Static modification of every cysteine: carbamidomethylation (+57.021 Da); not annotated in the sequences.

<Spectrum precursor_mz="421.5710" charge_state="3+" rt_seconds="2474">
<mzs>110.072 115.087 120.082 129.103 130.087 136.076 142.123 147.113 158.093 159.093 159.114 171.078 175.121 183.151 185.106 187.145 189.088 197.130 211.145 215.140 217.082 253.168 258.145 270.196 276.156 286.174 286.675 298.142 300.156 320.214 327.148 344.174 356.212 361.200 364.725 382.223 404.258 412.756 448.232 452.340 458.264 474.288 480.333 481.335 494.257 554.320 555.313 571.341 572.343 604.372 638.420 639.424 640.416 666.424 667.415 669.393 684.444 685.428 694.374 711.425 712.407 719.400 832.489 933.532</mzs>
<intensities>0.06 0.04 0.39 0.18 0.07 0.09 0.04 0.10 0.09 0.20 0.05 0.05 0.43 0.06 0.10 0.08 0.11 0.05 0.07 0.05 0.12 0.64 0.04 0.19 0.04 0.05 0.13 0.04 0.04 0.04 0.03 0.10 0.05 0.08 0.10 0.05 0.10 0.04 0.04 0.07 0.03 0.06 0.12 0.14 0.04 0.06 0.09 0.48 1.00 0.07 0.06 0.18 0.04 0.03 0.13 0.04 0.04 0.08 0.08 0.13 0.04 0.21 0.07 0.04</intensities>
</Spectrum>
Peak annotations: y1 +K (147.113), y2 +E (276.156), y3 +K (404.258), y5 +SI (604.372), y6 +D (719.400), y7 +L (832.489), y8 +T (933.532), b2 +IT (215.140), y1-H2O (129.103), y1-NH3 (130.087), y2-H2O (258.145), y8-H2O²⁺ (458.264), b2-H2O (197.130), a2 (187.145)
Assignment: ITDTLDSIKEK, probability 90%
Formula: C54H95N13O21
Precursor mass error: +11.6 ppm
Intensity explained: 15%
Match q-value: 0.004
Source protein: Carbonic anhydrase 13 (CA13, Q8N1Q1)
Protein's organism: Homo sapiens

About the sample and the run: The origin of the sample is Homo sapiens. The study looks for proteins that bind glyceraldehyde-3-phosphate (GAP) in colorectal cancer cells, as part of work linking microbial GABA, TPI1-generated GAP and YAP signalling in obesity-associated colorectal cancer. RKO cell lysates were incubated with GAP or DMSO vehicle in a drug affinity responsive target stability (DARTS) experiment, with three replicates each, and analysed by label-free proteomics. Recorded for this sample: strain: RKO; material: cell lysate; health: colorectal cancer; treatment: vehicle (DMSO). Cleavage enzyme: trypsin. Instrument: Orbitrap Fusion Lumos (fragmentation by HCD).